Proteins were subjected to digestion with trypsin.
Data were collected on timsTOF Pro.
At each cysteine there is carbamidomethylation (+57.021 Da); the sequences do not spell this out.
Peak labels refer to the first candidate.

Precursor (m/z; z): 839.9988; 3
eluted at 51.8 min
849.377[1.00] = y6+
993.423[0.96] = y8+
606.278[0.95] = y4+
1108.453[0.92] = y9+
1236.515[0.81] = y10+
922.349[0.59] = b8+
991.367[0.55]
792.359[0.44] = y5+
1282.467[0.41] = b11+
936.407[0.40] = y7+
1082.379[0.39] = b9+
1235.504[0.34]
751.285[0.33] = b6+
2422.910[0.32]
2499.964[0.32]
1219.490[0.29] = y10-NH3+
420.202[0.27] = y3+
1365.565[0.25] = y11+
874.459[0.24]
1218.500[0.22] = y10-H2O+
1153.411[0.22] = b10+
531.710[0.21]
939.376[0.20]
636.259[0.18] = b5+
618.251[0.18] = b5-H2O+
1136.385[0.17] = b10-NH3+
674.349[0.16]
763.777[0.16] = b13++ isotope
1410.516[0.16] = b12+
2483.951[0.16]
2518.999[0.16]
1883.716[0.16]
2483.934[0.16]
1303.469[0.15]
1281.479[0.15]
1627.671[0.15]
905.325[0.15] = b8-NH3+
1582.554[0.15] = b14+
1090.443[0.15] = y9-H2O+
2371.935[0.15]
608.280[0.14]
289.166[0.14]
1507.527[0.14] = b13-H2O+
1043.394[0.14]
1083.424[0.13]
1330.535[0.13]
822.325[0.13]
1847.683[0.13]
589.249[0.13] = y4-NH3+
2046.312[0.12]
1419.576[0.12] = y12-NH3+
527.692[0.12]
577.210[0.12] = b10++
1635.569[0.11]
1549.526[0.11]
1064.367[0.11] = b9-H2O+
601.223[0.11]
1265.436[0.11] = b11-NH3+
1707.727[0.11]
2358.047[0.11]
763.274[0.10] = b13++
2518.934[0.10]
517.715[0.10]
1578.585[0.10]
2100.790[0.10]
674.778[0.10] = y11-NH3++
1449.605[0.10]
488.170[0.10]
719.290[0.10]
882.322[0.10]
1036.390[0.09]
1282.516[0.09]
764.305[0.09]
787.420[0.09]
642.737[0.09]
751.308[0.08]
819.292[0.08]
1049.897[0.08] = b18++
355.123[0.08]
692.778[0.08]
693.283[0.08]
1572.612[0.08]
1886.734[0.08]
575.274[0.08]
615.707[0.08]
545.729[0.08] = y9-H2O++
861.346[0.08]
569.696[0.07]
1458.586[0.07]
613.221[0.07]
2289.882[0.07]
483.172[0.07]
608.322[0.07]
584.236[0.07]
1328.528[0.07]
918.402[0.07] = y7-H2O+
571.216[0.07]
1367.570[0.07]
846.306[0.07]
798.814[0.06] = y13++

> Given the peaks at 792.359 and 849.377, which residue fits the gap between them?
Delta = 57.018; match: glycine (G) (residue mass 57.021).

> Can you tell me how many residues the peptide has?
Its length is 21 residues.

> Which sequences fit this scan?
1. DNDKYDGNCAEQDGSGWWMNR 0.99

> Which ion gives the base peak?
Identity of m/z 849.377: y6+ - the last 6 residues (GWWMNR), charge 1+.